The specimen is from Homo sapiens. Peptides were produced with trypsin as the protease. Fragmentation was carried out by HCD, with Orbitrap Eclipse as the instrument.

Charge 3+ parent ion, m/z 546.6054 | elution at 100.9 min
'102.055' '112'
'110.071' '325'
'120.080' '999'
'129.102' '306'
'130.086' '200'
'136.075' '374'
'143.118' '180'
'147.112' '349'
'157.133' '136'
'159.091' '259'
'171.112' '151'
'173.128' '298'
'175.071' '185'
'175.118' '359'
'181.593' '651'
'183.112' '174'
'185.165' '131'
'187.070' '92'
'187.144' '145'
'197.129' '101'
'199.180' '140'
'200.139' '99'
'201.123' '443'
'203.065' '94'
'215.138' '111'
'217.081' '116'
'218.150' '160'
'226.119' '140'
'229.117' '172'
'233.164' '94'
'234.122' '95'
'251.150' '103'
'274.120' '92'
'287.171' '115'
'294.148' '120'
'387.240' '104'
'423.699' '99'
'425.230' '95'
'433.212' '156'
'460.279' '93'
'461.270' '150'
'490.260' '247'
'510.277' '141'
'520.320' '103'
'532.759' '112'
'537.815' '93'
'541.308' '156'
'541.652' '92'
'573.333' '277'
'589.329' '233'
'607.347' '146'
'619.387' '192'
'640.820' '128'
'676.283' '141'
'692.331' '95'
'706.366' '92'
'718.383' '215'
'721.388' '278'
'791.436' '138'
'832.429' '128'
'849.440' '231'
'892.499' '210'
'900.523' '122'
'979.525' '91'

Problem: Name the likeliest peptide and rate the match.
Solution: DSSESIGLQNFEIAK
How sure: near certain

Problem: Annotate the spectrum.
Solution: imm. F at 120.08, y2-NH3 at 201.12, y1 at 147.11, y1-H2O at 129.10, y6 at 721.39, y5-H2O at 589.33, y7 at 849.44, y13++ at 718.38, y1-NH3 at 130.09, a2 at 175.07, y2 at 218.15, y5 at 607.35, b7 at 676.28, y9++ at 510.28, y7-NH3 at 832.43, imm. E at 102.06, y2-H2O at 200.14, y7++ at 425.23, b2 at 203.07, y4 at 460.28